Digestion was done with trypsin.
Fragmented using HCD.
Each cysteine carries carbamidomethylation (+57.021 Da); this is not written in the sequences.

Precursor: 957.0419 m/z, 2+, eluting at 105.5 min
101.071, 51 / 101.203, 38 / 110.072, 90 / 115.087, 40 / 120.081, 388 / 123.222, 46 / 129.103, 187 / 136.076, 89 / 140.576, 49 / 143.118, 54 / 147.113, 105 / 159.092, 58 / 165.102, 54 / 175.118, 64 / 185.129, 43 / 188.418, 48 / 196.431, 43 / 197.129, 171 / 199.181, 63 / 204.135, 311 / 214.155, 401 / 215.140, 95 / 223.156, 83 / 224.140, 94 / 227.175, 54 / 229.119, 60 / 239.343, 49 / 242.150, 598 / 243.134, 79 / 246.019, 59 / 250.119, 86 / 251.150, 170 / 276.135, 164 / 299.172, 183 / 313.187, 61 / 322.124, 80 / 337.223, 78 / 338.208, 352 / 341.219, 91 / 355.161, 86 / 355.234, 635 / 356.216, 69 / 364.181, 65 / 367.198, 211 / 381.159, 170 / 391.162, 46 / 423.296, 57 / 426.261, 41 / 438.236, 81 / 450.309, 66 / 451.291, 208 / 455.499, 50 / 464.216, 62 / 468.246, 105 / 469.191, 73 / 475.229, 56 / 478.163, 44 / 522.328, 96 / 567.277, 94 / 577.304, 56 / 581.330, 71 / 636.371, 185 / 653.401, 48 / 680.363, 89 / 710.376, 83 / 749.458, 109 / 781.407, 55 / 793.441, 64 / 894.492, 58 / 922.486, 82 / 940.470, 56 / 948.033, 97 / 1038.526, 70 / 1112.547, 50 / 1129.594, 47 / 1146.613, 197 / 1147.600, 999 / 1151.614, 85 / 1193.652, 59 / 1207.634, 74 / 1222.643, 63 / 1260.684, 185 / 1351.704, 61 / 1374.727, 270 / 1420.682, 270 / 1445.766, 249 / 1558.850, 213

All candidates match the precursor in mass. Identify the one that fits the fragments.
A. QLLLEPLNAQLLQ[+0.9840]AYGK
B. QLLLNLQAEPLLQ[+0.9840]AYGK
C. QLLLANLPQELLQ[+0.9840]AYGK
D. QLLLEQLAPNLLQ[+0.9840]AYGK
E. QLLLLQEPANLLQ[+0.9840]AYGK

The peptide is QLLLANLPQELLQ[+0.9840]AYGK (C).

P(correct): 0.99
Peaks accounted for: 147.113 (y1+) | 204.135 (y2+) | 367.198 (y3+) | 438.236 (y4+) | 567.277 (y5+) | 680.363 (y6+) | 793.441 (y7+) | 922.486 (y8+) | 1147.600 (y10+) | 1260.684 (y11+) | 1374.727 (y12+) | 1445.766 (y13+) | 1558.850 (y14+) | 242.150 (b2+) | 355.234 (b3+) | 653.401 (b6+) | 129.103 (y1-H2O+) | 1129.594 (y10-H2O+) | 224.140 (b2-H2O+) | 337.223 (b3-H2O+) | 338.208 (b3-NH3+) | 450.309 (b4-H2O+) | 451.291 (b4-NH3+) | 522.328 (b5-NH3+) | 636.371 (b6-NH3+) | 749.458 (b7-NH3+) | 101.071 (a1+) | 214.155 (a2+) | 948.033 (p-H2O++) | 185.129 (int. LA) | 199.181 (int. LL-CO) | 215.140 (int. EL-CO) | 227.175 (int. LL) | 243.134 (int. EL) | 299.172 (int. LAN) | 355.161 (int. PQE) | 356.216 (int. ELL) | 468.246 (int. LPQE) | 581.330 (int. PQELL) | 710.376 (int. PQELLQ[+0.9840]) | 136.076 (imm. Y)